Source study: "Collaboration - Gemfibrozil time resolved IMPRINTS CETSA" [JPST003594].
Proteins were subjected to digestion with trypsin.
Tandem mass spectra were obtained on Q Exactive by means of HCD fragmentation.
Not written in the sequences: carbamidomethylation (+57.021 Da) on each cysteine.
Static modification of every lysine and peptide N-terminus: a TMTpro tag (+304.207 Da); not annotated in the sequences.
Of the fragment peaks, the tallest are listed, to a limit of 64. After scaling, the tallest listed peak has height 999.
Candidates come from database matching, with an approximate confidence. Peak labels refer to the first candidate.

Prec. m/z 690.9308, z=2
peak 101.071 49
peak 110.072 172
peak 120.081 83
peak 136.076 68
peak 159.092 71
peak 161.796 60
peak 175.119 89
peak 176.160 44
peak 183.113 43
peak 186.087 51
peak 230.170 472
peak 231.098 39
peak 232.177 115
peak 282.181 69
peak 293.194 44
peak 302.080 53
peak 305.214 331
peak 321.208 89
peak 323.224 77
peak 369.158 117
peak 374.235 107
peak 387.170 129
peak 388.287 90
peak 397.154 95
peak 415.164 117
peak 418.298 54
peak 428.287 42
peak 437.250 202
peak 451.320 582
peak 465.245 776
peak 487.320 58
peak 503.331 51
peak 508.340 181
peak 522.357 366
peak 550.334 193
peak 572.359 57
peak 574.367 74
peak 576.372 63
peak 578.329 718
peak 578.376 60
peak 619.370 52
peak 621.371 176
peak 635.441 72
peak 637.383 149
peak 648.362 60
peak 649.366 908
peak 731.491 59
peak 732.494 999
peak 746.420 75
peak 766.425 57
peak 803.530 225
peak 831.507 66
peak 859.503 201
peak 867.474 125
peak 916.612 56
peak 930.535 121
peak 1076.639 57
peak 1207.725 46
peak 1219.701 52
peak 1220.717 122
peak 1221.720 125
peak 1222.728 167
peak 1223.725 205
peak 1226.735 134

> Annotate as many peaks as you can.
451.320 -> y1 +K, 522.357 -> y2 +A, 635.441 -> y3 +L, 732.494 -> y4 +P, 803.530 -> y5 +A, 916.612 -> y6 +L, 465.245 -> b1 +C, 578.329 -> b2 +L, 649.366 -> b3 +A, 746.420 -> b4 +P, 859.503 -> b5 +L, 930.535 -> b6 +A, 437.250 -> a1, 550.334 -> a2, 621.371 -> a3, 831.507 -> a5, 282.181 -> int(LAP), 305.214 -> intact tag

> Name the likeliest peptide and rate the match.
CLAPLAK 0.99

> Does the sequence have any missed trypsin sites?
None were missed.

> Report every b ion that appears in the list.
b1, b2, b3, b4, b5 and b6.

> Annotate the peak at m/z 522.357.
At m/z 522.357 the ion is y2, which denotes the last 2 residues (AK), charge 1+.

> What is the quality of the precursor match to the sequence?
Referenced to the computed m/z of 690.9301, the error is +1.1 ppm.